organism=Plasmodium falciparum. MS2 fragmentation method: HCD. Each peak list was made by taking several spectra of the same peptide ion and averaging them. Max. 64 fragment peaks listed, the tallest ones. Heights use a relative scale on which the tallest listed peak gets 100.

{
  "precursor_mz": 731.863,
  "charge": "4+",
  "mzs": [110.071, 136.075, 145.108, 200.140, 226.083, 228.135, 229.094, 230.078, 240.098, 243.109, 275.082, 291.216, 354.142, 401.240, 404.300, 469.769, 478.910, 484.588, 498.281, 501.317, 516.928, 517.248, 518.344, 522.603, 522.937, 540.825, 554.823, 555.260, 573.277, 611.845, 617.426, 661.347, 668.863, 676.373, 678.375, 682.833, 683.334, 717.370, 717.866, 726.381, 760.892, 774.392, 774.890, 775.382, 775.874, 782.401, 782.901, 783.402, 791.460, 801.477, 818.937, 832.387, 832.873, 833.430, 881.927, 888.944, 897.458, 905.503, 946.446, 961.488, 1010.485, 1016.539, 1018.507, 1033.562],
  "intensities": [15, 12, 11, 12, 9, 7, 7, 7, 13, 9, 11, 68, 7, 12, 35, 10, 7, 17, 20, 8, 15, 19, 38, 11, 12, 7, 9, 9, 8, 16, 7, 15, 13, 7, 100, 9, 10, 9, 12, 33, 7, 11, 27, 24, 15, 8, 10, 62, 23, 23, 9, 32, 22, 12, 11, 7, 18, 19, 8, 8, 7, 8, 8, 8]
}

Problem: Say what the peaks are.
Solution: immonium H (110.071); intact tag (145.108); int LN-CO (200.140); int LN (228.135); int NN (229.094); int ND (230.078); int QN (243.109); int C[+57.0215]N (275.082); y(1) (291.216); b(5)-H3PO4^2 (401.240); y(2) (404.300); b(6)-H3PO4^2 (469.769); b(10)^3 (478.910); b(7)-H3PO4^2 (498.281); y(3)-NH3 (501.317); b(11)^3 (517.248); y(3) (518.344); b(8)-H3PO4^2 (554.823); b(12)^3 (555.260); b(9)-H3PO4^2 (611.845); b(3) (617.426); y(4)-NH3 (661.347); b(10)-H3PO4^2 (668.863); y(4) (678.375); b(11)-H3PO4^2 (726.381); b(12)-H3PO4^2 (783.402); y(5) (791.460); b(5)-H3PO4 (801.477); b(12)^2 (832.387); b(13)^2 (881.927); b(14)-H3PO4^2 (897.458); y(6) (905.503); b(14)^2 (946.446); b(15)-H3PO4^2 (961.488); b(15)^2 (1010.485); y(7)-NH3 (1016.539); b(6)-H2O (1018.507); y(7) (1033.562)

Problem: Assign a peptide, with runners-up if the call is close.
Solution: {"[+144.1021]-SK[+144.1021]IS[+79.9663]DHGLNNDNVEQNIC[+57.0215]NLK[+144.1021]": "good, 85%", "[+144.1021]-S[+79.9663]K[+144.1021]ISDHGLNNDNVEQNIC[+57.0215]NLK[+144.1021]": "speculative, 10%"}
Same sequence; the site is what is uncertain.

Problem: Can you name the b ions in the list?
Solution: b3, b10, b11, b12, b13, b14 and b15.

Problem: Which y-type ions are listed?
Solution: y1, y2, y3, y4, y5, y6 and y7.